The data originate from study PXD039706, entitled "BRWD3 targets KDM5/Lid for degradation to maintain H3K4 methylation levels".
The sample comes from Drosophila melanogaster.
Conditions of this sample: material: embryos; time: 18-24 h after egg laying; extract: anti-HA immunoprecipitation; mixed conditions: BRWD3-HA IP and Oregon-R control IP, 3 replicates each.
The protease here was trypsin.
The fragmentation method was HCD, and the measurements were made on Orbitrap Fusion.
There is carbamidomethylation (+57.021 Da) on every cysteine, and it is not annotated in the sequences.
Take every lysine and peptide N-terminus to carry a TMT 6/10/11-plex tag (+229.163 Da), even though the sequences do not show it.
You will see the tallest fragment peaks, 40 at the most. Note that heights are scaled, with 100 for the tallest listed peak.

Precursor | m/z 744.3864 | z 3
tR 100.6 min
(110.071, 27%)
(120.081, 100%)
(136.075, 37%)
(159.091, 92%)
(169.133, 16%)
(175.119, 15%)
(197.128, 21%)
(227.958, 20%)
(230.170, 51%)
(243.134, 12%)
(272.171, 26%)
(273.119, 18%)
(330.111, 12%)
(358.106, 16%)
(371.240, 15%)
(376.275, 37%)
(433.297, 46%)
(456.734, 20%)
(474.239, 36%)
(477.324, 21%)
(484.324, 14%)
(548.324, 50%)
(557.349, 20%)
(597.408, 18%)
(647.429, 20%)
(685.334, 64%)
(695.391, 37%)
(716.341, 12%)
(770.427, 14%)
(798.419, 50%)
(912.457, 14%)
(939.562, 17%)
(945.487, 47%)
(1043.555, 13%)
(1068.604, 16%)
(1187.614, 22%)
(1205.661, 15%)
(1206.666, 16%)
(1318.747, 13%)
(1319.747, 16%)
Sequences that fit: {"EDPNLFIEWYFN[Deamidated]GK": "99%"}
PTMs: deamidation on N12
Precursor error: +1.0 ppm
Intensity explained: 62%
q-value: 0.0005
Neutral mass: 2230.137 Da
Identified fragments:
(110.071, 27%) (unassigned)
(120.081, 100%) (imm F)
(136.075, 37%) (imm Y)
(159.091, 92%) (imm W)
(169.133, 16%) (unassigned)
(175.119, 15%) (unassigned)
(197.128, 21%) (unassigned)
(227.958, 20%) (unassigned)
(230.170, 51%) (cleaved tag)
(243.134, 12%) (int(IE))
(272.171, 26%) (unassigned)
(273.119, 18%) (unassigned)
(330.111, 12%) (unassigned)
(358.106, 16%) (unassigned)
(371.240, 15%) (unassigned)
(376.275, 37%) (y1)
(433.297, 46%) (y2)
(456.734, 20%) (unassigned)
(474.239, 36%) (b2)
(477.324, 21%) (unassigned)
(484.324, 14%) (unassigned)
(548.324, 50%) (y3)
(557.349, 20%) (unassigned)
(597.408, 18%) (unassigned)
(647.429, 20%) (unassigned)
(685.334, 64%) (b4)
(695.391, 37%) (y4)
(716.341, 12%) (unassigned)
(770.427, 14%) (a5)
(798.419, 50%) (b5)
(912.457, 14%) (unassigned)
(939.562, 17%) (unassigned)
(945.487, 47%) (b6)
(1043.555, 13%) (unassigned)
(1068.604, 16%) (unassigned)
(1187.614, 22%) (b8)
(1205.661, 15%) (unassigned)
(1206.666, 16%) (unassigned)
(1318.747, 13%) (unassigned)
(1319.747, 16%) (unassigned)